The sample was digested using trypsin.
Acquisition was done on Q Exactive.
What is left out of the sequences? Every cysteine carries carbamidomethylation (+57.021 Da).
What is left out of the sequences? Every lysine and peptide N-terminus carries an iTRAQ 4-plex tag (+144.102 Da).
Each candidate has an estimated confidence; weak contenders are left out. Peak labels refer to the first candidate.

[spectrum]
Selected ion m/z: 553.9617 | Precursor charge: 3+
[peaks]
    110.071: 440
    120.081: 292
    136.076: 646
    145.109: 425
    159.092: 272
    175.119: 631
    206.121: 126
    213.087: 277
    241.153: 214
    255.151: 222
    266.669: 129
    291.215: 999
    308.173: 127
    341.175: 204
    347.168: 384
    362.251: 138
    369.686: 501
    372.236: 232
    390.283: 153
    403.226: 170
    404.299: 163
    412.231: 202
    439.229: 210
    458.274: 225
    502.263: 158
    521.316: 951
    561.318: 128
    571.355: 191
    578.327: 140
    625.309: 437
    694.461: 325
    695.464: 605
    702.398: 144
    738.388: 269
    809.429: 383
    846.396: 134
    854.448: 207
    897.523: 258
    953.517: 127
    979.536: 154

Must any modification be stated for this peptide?
No reportable modification.

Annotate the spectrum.
y1 = 175.119, y3 = 439.229, y4 = 625.309, y5 = 738.388, y6 = 809.429, y8 = 979.536, b2 = 372.236, b3++ = 255.151, b5++ = 341.175, b6++ = 369.686, internal LHG = 308.173, imm. H = 110.071, imm. Y = 136.076, imm. W = 159.092, intact tag = 145.109

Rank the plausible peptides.
NLHGDGIALWYTR [high]